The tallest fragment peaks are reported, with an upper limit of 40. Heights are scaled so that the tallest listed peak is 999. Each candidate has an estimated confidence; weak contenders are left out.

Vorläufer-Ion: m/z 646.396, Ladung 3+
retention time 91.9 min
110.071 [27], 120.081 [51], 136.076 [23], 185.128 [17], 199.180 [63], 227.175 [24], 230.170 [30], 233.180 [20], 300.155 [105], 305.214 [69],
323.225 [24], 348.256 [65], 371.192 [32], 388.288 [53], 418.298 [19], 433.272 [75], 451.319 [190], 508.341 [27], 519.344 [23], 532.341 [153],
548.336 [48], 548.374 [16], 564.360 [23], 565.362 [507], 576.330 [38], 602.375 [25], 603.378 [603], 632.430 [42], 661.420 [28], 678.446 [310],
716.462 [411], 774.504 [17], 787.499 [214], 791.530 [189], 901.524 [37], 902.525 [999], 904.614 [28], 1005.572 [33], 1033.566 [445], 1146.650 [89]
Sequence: (tmtpro)-QVALADMILINK(tmtpro) (99%)
PTMs: a TMTpro tag on the N-terminus and a TMTpro tag on K12; Molecular formula: C75[13C]14H155N17[15N]4O23S; Calculated monoisotopic mass: 1936.1676 Da; Share of listed intensity explained: 90%; Bond coverage: 11 of 11; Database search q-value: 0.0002; Precursor neutral mass: 1936.166 Da
Peak labels:
ion	m/z
y1	451.319
y2	565.362
y3	678.446
y4	791.530
y5	904.614
b1	433.272
b2	532.341
b3	603.378
b4	716.462
b5	787.499
b6	902.525
b7	1033.566
b8	1146.650
y2-NH3	548.336
y3-NH3	661.420
y4-NH3	774.504
a7	1005.572
internal AL	185.128
internal IL-CO	199.180
internal IL	227.175
internal LAD	300.155
internal ALAD	371.192
intact tag	305.214

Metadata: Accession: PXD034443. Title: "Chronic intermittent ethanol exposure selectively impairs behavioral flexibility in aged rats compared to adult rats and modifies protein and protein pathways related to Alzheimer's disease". Sample: Rattus norvegicus. The sample: material: hippocampus; time: aged (70 weeks old at start); tmt mix: ethanol gavage and water gavage rats; fraction: 16. Digestion was done with trypsin. Acquisition instrument: Q Exactive HF.